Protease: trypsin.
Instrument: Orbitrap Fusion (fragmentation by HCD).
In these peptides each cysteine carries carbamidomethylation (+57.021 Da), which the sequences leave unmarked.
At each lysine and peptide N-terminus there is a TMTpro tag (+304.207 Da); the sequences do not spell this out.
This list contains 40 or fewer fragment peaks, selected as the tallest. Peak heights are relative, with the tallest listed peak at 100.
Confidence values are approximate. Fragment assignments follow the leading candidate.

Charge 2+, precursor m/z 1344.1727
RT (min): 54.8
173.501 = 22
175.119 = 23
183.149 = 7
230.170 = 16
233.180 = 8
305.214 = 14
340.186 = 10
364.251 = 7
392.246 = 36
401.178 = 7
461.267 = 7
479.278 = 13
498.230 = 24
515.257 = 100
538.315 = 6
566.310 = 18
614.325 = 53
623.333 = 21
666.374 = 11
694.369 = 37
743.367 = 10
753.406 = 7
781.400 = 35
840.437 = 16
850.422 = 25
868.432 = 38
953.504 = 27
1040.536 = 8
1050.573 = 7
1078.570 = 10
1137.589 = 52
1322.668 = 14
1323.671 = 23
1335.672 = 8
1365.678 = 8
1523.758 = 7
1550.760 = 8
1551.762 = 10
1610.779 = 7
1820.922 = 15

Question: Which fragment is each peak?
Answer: y1+ = 175.12, y4+ = 515.26, y5+ = 614.33, y6+ = 743.37, y8+ = 953.50, y9+ = 1040.54, y10+ = 1137.59, y12+ = 1322.67, b1+ = 392.25, b2+ = 479.28, b3+ = 566.31, b4+ = 623.33, b5+ = 694.37, b6+ = 781.40, b7+ = 868.43, b9+ = 1078.57, b12+ = 1365.68, b14+ = 1550.76, y3-NH3+ = 401.18, y4-NH3+ = 498.23, b2-H2O+ = 461.27, b7-H2O+ = 850.42, a1+ = 364.25, a3+ = 538.32, a5+ = 666.37, a6+ = 753.41, a7+ = 840.44, a9+ = 1050.57, parent-NH3++ = 1335.67, PLE internal = 340.19, cleaved tag = 305.21, y12+ isotope = 1323.67, b14+ isotope = 1551.76

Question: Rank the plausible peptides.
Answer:
  SSSGASSPLSAEGQPSPLEVPNER (99%)

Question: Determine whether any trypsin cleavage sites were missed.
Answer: None present.

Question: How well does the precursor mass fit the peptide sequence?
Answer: The error is -2.3 ppm relative to the theoretical m/z of 1344.1758.

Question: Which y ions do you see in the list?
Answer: y1, y4, y5, y6, y8, y9, y10 and y12.

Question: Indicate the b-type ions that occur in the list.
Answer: b1, b2, b3, b4, b5, b6, b7, b9, b12 and b14.